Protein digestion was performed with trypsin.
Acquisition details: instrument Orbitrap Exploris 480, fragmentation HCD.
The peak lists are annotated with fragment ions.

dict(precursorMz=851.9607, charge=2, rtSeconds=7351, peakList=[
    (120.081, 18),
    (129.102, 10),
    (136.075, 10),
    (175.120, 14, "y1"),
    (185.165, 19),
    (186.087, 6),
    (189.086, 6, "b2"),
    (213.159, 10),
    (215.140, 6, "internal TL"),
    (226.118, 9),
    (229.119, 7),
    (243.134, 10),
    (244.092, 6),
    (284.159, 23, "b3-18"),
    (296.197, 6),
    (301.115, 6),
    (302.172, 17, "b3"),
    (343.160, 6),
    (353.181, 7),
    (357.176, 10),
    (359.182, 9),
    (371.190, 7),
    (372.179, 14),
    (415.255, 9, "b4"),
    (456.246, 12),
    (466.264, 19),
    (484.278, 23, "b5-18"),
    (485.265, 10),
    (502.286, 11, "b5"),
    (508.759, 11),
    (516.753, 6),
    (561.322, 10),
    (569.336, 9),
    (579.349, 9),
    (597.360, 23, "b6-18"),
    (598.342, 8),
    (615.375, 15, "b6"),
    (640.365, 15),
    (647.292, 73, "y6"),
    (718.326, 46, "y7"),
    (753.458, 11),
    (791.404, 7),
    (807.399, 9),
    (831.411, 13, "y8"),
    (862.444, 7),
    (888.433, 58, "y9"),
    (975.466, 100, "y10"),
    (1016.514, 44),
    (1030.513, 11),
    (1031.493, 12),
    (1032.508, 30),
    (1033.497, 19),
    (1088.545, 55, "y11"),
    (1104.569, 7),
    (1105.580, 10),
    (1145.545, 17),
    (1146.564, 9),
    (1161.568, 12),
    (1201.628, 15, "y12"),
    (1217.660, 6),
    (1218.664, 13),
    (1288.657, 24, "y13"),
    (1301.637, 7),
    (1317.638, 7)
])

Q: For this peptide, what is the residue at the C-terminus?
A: That is arginine (R).

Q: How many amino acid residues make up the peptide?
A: Length: 17 residues.

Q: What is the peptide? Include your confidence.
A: STLLSLISGLAPC(+57.02)TGGR
Match confidence: secure